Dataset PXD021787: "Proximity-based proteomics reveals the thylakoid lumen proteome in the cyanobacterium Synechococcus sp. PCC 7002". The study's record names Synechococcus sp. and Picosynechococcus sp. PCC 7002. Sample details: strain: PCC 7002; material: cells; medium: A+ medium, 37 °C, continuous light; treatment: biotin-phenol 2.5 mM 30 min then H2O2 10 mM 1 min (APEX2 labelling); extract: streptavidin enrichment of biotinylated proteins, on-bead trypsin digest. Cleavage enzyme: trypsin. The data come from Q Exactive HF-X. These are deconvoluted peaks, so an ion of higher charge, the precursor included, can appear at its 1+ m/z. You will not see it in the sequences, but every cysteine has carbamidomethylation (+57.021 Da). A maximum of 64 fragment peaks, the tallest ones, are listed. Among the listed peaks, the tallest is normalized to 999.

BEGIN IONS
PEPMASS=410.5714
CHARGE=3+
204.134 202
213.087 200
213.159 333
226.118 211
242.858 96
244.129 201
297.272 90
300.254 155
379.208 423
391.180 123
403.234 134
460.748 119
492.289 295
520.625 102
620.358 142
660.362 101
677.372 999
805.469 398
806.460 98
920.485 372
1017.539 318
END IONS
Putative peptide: LVPDKGQLGFR
Estimated confidence: 99%
Mods: none
Theoretical neutral mass: 1228.6928 Da
Intensity explained: 77%
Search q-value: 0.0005
Precursor neutral mass: 1228.692 Da
Fragment ions: int. PD (213.09), b2 (213.16), int. DK (244.13), y3 (379.21), y7^2+ (403.23), y8^2+ (460.75), y4 (492.29), y5 (620.36), y6 (677.37), y7 (805.47), y8 (920.49), y9 (1017.54)